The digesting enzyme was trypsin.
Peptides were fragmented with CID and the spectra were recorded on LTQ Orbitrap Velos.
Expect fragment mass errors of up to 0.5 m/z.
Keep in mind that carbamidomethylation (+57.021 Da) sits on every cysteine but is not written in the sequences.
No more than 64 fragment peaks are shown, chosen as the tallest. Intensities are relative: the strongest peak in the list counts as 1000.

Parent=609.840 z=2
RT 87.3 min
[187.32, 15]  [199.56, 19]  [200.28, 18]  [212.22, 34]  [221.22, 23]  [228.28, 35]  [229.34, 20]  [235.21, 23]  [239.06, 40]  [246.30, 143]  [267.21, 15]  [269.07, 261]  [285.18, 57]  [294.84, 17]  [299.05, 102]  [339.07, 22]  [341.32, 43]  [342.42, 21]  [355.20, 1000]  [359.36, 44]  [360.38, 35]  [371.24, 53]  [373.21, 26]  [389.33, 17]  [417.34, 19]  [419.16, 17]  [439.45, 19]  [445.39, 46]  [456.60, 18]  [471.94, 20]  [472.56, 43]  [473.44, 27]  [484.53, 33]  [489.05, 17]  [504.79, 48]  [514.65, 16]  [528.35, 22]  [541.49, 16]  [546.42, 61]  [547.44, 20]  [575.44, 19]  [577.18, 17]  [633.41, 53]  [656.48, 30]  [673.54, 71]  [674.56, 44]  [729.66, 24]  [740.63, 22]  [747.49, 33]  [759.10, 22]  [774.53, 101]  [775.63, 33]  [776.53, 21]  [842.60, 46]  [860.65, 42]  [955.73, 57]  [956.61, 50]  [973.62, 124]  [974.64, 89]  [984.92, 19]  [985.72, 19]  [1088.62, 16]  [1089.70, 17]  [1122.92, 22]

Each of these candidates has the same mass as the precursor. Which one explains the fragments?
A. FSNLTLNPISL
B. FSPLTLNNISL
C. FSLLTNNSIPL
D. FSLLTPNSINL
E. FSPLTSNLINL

It's E: FSPLTSNLINL.

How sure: 99%
Peak identities: 246.30 (y2), 359.36 (y3), 472.56 (y4), 673.54 (y6), 774.53 (y7), 235.21 (b2), 445.39 (b4), 546.42 (b5), 633.41 (b6), 747.49 (b7), 860.65 (b8), 973.62 (b9), 228.28 (y2-H2O), 341.32 (y3-H2O), 656.48 (y6-NH3), 528.35 (b5-H2O), 842.60 (b8-H2O), 955.73 (b9-H2O), 547.44 (b5 M+1), 775.63 (y7 M+1), 974.64 (b9 M+1)